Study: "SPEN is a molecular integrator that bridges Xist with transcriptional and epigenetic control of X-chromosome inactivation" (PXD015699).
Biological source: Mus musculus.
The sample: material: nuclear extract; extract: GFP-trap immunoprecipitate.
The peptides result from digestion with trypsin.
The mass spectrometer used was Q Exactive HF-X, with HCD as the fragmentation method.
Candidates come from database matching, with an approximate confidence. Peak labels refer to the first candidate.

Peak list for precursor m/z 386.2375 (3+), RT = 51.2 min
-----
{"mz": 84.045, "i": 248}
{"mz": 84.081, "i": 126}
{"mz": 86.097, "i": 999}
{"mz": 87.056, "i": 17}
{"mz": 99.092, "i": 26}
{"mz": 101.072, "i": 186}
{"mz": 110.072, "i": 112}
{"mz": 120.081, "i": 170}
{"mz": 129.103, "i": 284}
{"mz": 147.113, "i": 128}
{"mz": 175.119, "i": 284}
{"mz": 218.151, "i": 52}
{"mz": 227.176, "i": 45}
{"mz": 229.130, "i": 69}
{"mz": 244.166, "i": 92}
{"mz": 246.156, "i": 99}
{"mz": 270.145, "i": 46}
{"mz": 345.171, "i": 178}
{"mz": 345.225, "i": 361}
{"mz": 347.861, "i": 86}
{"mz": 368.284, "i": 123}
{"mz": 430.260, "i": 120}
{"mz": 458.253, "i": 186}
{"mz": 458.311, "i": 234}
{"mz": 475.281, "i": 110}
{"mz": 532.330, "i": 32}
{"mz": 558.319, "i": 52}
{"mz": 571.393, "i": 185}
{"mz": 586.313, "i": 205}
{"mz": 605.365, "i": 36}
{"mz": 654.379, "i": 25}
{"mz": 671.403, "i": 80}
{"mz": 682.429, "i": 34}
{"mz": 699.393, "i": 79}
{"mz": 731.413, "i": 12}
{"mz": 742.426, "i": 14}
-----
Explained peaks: imm Q-NH3 84.045, imm L/I 86.097, imm Q 101.072, y1 175.119, int. LI 227.176, y2-NH3 229.130, y2 246.156, b3 345.171, y3 345.225, a4 430.260, b4 458.253, y4 458.311, a5 558.319, y5 571.393, b5 586.313, a6 671.403, y6-NH3 682.429, b6 699.393
Peptide call: RGMIQLIVAR
Confidence: very strong, 99%
Theoretical neutral mass: 1155.6910 Da | Intensity explained: 71% | Bond coverage: 7 of 9 | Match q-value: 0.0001 | Source protein: Partitioning defective 3 homolog (Pard3, Q99NH2) | Residues: 673-682 | Observed mass: 1155.691 Da